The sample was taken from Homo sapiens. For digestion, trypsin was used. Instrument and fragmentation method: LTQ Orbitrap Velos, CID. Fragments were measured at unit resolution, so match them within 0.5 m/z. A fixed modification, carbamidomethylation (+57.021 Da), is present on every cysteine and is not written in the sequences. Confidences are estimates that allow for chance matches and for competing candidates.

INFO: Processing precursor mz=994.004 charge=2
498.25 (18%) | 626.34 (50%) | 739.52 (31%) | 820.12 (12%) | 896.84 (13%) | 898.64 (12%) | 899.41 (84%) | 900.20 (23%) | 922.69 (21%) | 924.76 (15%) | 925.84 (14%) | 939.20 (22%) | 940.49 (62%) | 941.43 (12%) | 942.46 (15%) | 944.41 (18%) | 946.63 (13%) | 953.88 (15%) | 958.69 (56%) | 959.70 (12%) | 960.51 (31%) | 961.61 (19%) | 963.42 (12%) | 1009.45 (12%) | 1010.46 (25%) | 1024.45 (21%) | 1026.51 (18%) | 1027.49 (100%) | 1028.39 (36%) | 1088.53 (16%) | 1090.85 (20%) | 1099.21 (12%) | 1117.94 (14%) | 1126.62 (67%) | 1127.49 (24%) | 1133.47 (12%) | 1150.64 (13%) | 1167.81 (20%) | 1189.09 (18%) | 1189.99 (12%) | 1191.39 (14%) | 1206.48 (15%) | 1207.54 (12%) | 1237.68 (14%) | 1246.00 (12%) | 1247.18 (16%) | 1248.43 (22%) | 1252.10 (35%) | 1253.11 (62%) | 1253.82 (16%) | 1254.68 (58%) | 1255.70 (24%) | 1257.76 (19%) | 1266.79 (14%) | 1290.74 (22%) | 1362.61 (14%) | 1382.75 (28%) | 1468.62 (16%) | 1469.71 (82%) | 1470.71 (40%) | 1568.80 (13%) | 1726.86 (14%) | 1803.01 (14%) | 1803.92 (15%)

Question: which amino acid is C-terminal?
R, arginine.

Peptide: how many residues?
17 residues long.

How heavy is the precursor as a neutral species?
Computed: 1985.993 Da. Method: (m/z − 1.00728) × 2.

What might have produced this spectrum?
M[Oxidation]LSAVSQQVQCIQEALR[Label:13C(6)15N(4)] (secure)

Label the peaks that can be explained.
y4 at 498.25; y5 at 626.34; y6 at 739.52; y7 at 899.41; y8 at 1027.49; y9 at 1126.62; y10 at 1254.68; y11 at 1382.75; y12 at 1469.71; y13 at 1568.80; y15 at 1726.86; b9 at 960.51; b10 at 1088.53; b11 at 1248.43; b16 at 1803.01; y8-NH3 at 1010.46; y10-NH3 at 1237.68; b9-H2O at 942.46; b9+i at 961.61; y8+i at 1028.39; y9+i at 1127.49; y10+i at 1255.70; y12+i at 1470.71; b16+i at 1803.92

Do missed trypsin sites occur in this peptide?
Count: 0.

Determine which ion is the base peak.
It is y8 at m/z 1027.49: the last 8 residues (QCIQEALR), charge 1+.

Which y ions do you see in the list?
y4, y5, y6, y7, y8, y9, y10, y11, y12, y13 and y15.